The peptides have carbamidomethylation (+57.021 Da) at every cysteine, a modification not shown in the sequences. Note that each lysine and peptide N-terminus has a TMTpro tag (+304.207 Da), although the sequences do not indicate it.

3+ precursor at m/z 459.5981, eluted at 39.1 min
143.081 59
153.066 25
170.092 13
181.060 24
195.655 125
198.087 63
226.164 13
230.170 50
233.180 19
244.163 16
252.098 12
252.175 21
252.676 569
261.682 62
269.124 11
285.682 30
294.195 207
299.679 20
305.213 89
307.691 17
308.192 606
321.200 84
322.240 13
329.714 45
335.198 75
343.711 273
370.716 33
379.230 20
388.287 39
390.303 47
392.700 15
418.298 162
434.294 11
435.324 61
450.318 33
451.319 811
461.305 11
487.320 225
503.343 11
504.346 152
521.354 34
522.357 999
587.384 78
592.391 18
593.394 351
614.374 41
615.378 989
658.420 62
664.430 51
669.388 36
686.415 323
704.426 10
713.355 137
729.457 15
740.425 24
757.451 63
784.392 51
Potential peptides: {"IS[+79.9663]QAAAK": 0.99}
Formula: C45[13C]14H104N11[15N]4O19P | Monoisotopic mass: 1375.7722 Da | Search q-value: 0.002 | Protein: 4-aminobutyrate aminotransferase, mitochondrial (ABAT, P80404) | Location: 28-34 | Peptide ends: one end was not made by the enzyme
Fragment matches: y1 at 451.319, y1++ at 226.164, y2 at 522.357, y2++ at 261.682, y3 at 593.394, y4 at 664.430, b1 at 418.298, b3 at 713.355, b4 at 784.392, y1-NH3 at 434.294, y2-H2O at 504.346, b2-H3PO4 at 487.320, b3-H3PO4 at 615.378, b4-H3PO4 at 686.415, b5-H3PO4 at 757.451, a1 at 390.303, internal AA at 143.081, tag ion at 305.213

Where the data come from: The sample comes from Homo sapiens. Recorded for this sample: run type: fraction series; extract: Fe-NTA phosphopeptide enrichment; fraction: 13. Enzyme used for proteolysis: trypsin. Setup: Orbitrap Ascend, HCD.